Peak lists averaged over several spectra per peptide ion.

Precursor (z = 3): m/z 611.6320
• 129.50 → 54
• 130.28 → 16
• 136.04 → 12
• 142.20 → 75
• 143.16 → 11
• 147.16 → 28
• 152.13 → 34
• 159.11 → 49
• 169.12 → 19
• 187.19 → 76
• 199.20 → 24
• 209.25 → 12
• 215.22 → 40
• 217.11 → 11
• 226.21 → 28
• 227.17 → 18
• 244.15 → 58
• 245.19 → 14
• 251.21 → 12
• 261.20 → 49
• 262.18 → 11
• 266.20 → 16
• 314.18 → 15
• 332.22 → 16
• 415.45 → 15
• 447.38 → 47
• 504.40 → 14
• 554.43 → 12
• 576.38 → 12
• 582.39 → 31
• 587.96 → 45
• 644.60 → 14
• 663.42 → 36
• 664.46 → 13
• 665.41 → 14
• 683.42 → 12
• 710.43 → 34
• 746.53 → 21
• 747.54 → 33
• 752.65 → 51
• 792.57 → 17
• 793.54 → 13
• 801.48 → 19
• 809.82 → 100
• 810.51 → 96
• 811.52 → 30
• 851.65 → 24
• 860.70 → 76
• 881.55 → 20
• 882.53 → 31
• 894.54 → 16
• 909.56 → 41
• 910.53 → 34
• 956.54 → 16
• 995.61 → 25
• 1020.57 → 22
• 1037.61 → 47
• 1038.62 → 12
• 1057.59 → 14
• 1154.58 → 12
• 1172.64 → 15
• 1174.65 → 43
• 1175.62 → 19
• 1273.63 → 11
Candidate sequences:
1) LTN(deam)SELHQVFSEWNK 0.90
2) LTNSELHQ(deam)VFSEWNK 0.10
These differ only in where the modification sits.
Modifications: deamidation on N3; Theoretical neutral mass: 1831.8741 Da; Backbone bonds with an ion: 14 of 14; Order not shown by the fragments: none
Peak labels for the leading candidate: 147.16 [y1] | 159.11 [immonium W] | 187.19 [a2] | 209.25 [b4++] | 215.22 [b2] | 261.20 [y2] | 332.22 [y5++] | 447.38 [y3] | 576.38 [y4] | 587.96 [y9++] | 644.60 [y10++] | 663.42 [y5] | 664.46 [y5 M+1] | 752.65 [y12++] | 809.82 [y13++] | 810.51 [y6] | 811.52 [y6 M+1] | 851.65 [y14-H2O++] | 860.70 [y14++] | 909.56 [y7] | 1020.57 [y8-NH3] | 1037.61 [y8] | 1038.62 [y8 M+1] | 1174.65 [y9] | 1175.62 [y9 M+1]

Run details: Source species: Zea mays. Spectra were acquired by HCD fragmentation. Fragment m/z values are accurate only to about 0.5.